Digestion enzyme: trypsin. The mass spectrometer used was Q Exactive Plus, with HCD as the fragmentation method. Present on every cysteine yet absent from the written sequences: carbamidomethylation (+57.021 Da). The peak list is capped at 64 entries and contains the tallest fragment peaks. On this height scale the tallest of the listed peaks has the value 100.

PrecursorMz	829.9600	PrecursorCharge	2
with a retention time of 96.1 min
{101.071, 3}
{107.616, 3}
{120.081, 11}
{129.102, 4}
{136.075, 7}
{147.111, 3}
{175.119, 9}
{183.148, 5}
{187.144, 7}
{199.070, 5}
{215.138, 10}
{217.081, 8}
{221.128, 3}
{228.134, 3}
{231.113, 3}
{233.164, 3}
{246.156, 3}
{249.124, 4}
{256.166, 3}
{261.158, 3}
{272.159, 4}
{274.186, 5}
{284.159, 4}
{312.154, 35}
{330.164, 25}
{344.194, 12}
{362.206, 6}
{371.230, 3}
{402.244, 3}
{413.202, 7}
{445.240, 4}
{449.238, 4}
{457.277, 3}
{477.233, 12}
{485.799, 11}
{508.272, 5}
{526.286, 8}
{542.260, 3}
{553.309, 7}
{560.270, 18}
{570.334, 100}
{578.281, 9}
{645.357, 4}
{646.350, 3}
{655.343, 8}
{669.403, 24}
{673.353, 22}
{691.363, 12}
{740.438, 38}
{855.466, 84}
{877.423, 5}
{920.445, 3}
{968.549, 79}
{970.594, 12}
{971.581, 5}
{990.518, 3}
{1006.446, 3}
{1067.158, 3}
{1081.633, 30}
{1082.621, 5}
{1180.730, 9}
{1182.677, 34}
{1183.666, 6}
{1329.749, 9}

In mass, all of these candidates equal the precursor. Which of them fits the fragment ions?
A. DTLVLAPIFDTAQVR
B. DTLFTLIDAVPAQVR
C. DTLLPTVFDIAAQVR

DTLFTLIDAVPAQVR, listed as B.

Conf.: 0.99
Fragment annotation: 570.33 is y5 | 855.47 is y8 | 968.55 is y9 | 740.44 is y7 | 312.15 is b3-H2O | 1182.68 is y11 | 1081.63 is y10 | 330.16 is b3 | 669.40 is y6 | 673.35 is b6-H2O | 560.27 is b5-H2O | 344.19 is int TLF-H2O | 691.36 is b6 | 477.23 is b4 | 120.08 is Imm-F | 215.14 is int TL | 1329.75 is y12 | 578.28 is b5 | 175.12 is y1 | 217.08 is b2 | 187.14 is int TL-CO | 553.31 is y5-NH3 | 362.21 is int TLF | 274.19 is y2 | 199.07 is b2-H2O | 249.12 is int FT | 449.24 is a4 | 228.13 is int QV | 231.11 is int FT-H2O | 261.16 is int LF | 233.16 is int LF-CO | 221.13 is int FT-CO | 990.52 is b9 | 402.24 is y3 | 101.07 is Imm-Q